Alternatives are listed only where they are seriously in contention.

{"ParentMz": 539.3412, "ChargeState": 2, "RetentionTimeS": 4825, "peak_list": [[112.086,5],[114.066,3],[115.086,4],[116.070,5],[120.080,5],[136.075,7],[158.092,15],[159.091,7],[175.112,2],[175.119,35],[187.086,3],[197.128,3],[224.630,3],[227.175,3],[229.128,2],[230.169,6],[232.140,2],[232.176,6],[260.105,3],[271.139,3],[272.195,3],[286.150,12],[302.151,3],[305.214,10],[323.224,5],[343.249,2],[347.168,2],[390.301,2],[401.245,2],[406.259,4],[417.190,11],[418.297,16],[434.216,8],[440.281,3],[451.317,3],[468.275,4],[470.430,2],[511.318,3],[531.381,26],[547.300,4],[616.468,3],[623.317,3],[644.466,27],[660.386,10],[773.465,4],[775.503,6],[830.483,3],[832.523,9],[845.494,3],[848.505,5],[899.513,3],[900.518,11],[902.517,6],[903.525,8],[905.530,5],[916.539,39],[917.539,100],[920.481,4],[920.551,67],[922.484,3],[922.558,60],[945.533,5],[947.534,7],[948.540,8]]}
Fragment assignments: {"175.119": "y1", "434.216": "y4", "547.300": "y5", "660.386": "y6", "418.297": "b1", "531.381": "b2", "644.466": "b3", "775.503": "b4", "832.523": "b5", "158.092": "y1-NH3", "229.128": "y2-NH3", "286.150": "y3-NH3", "417.190": "y4-NH3", "390.301": "a1", "616.468": "a3", "260.105": "internal MGA", "302.151": "internal LMG", "112.086": "Imm-R-NH3", "305.214": "intact tag"}
Best match: [TMTpro]-LLLMGAR [0.99]
Explained intensity: 32%
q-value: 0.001
Taxon: Homo sapiens
Residues the ladder does not order: none

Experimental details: Source organism: Homo sapiens. Digest: trypsin. These are HCD spectra acquired on Orbitrap Exploris 480.